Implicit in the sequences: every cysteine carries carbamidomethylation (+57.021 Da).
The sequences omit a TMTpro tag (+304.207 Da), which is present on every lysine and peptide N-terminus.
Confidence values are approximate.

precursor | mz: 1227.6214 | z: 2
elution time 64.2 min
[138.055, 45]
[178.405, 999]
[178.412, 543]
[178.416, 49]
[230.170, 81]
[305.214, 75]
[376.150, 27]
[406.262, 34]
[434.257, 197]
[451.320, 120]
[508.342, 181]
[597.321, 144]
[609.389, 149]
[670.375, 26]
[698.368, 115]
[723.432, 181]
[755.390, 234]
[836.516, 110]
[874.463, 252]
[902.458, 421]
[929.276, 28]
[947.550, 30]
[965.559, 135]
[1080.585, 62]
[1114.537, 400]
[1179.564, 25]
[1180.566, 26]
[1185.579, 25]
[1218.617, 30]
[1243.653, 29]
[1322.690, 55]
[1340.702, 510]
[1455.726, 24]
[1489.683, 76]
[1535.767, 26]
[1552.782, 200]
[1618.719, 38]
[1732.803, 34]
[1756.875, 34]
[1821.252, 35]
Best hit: EYTGFPDPYDELNTGK - 99%
Modified residues: only the fixed ones
Formula: C99[13C]14H166N20[15N]4O36
Matched intensity: 67%
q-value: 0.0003
Organism: Homo sapiens
Peak identities: 305.214: intact tag, 376.150: int DPY, 406.262: a1, 434.257: b1, 451.320: y1, 508.342: y2, 597.321: b2, 609.389: y3, 670.375: a3, 698.368: b3, 723.432: y4, 755.390: b4, 836.516: y5, 874.463: a5, 902.458: b5, 947.550: y6-H2O, 965.559: y6, 1080.585: y7, 1114.537: b7, 1218.617: precursor-H2O++, 1243.653: y8, 1322.690: y9-H2O, 1340.702: y9, 1455.726: y10, 1489.683: b10, 1535.767: y11-NH3, 1552.782: y11, 1618.719: b11, 1756.875: y13

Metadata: The sample was taken from Homo sapiens. Conditions of this sample: strain: HCT116; material: cell lysate; extract: soluble fraction after 48-58 °C heat gradient; multiplexed treatments: water control, O-acetyl-ADP-ribose, ADP-ribose, nicotinamide, NAD, AMP (1 mM each). Digestion enzyme: trypsin. The measurements used Orbitrap Fusion Lumos as the mass spectrometer and HCD for fragmentation.